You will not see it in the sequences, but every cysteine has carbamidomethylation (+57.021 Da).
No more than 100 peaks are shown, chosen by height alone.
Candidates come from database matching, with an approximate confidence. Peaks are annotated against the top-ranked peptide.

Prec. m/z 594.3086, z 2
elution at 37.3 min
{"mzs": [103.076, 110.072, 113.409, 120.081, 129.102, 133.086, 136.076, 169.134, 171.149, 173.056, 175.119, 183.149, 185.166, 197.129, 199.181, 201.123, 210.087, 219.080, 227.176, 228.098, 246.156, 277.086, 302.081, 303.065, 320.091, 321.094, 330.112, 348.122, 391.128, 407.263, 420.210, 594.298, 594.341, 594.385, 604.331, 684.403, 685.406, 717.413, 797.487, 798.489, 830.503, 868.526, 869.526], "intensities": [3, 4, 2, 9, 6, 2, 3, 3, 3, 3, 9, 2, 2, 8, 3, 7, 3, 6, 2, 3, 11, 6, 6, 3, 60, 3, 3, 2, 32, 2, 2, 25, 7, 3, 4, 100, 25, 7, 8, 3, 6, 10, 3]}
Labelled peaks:
y6+ 684.403
b2+ 320.091
b3+ 391.128
y6+ M+1 685.406
y2+ 246.156
y8+ 868.526
y1+ 175.119
y7+ 797.487
internal PV 197.129
internal M(+15.99)A 219.080
b2-H2O+ 302.081
b1+ 173.056
y7+ M+1 798.489
b2+ M+1 321.094
y8+ M+1 869.526
internal PV-CO 169.134
Match: (+43.01)-EM(+15.99)AIPVLEAR
Assignment confidence: 0.90
PTMs: carbamylation on the N-terminus and oxidation on M2; Precursor error: +0.9 ppm; Share of listed intensity explained: 70%; Bonds covered: 6 of 9; Protein: Delta-1-pyrroline-5-carboxylate synthase (Aldh18a1, Q9Z110); Species: Mus musculus; Precursor neutral mass: 1186.603 Da; Order not shown by the fragments: P5-E8

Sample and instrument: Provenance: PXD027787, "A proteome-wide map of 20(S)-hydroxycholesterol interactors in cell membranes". Sample: Mus musculus. Sample conditions: strain: NIH3T3; material: cell lysate; extract: biotinylated 20(S)-hydroxycholesterol probe pulldown. The digestion used trypsin. Spectra were acquired by HCD fragmentation.